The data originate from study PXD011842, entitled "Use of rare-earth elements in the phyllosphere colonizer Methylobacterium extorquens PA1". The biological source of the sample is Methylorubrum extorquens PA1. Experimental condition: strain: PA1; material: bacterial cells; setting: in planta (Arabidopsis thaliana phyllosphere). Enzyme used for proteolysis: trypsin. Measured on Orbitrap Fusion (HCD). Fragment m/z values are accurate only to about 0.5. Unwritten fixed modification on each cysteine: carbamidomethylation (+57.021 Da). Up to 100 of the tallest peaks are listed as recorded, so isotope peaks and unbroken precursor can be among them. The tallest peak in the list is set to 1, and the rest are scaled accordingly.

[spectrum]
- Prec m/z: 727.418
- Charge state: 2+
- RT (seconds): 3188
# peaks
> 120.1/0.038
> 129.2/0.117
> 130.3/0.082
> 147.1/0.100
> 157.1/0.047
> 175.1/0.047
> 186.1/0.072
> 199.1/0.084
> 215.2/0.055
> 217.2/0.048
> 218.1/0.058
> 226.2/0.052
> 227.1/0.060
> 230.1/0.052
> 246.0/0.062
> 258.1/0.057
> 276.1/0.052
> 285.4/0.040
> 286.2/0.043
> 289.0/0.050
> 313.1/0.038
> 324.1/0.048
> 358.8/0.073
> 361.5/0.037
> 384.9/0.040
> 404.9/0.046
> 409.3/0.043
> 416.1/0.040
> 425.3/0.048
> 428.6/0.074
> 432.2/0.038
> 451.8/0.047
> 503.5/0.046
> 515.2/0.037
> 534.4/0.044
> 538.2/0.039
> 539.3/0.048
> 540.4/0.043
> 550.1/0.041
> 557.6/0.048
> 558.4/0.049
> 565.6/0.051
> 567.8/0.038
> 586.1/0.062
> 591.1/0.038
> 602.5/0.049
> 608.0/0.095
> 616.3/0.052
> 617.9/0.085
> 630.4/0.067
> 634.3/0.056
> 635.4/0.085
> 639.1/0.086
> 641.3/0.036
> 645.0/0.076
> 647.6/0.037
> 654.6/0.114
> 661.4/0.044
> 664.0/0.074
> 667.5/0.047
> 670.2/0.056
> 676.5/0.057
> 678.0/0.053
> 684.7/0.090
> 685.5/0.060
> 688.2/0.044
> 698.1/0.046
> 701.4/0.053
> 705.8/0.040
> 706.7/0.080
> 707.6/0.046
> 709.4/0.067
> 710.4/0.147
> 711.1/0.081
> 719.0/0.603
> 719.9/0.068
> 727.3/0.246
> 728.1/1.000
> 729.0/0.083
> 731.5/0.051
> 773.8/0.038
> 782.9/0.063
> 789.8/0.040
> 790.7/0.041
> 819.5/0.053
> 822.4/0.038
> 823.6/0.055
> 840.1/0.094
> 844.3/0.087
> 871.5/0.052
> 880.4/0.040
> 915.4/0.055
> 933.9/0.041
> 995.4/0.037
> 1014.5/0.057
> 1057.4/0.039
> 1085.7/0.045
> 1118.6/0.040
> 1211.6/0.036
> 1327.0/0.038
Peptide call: KPDVVAIDIAGVEK (firm)
Molecular formula: C65H112N16O21 | Calculated mass: 1452.8188 Da | Cleavages seen: 9 of 13 | From protein: Probable acid stress chaperone HdeA (hdeA, A0AAX3WDN8) | Location: 77-90
Peak identities: 129.2 -> y1-H2O | 147.1 -> y1 | 226.2 -> b2 | 258.1 -> y2-H2O | 276.1 -> y2 | 313.1 -> a3 | 324.1 -> b3-NH3 | 432.2 -> y4 | 539.3 -> b5 | 616.3 -> y6 | 654.6 -> b13++ or y13-H2O++ | 731.5 -> y7 | 844.3 -> y8 | 915.4 -> y9 | 1014.5 -> y10 | 1211.6 -> y12-NH3